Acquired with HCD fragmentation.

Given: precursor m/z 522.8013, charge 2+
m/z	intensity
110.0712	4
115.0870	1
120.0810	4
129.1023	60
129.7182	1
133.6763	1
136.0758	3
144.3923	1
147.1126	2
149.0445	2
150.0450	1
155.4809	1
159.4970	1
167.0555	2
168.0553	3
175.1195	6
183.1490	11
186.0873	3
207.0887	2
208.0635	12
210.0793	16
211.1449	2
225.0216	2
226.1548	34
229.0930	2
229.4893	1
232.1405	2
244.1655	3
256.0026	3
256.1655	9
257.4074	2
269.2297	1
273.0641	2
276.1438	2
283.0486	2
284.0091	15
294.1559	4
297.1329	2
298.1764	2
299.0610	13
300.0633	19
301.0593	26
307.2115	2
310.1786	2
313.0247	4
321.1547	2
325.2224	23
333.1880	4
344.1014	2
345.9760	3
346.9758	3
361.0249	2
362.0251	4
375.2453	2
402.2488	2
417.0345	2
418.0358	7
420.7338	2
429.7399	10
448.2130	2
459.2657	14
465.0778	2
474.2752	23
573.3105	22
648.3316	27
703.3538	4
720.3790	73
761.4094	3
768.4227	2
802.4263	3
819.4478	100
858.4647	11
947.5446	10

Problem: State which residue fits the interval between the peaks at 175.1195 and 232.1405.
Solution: The spacing of 57.0210 matches glycine (G), whose residue mass is 57.0215.

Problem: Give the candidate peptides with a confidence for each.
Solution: PKVFNGGLGR, 99%

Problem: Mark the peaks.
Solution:
ion	m/z
y8+	819.4478
y7+	720.3790
b2+	226.1548
y9++	474.2752
b3+	325.2224
y6+	573.3105
y5+	459.2657
y9+	947.5446
y1+	175.1195
y7-NH3+	703.3538
Imm-F	120.0810
y8-NH3+	802.4263
b3-H2O+	307.2115
y4+	402.2488
int. NGG	229.0930
y2+	232.1405

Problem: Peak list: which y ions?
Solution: y1, y2, y4, y5, y6, y7, y8 and y9.

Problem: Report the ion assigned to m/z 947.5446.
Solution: The ion y9+ accounts for m/z 947.5446: the last 9 residues (KVFNGGLGR), charge 1+.

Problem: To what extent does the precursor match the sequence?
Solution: The expected m/z is 522.8011, making the error +0.4 ppm.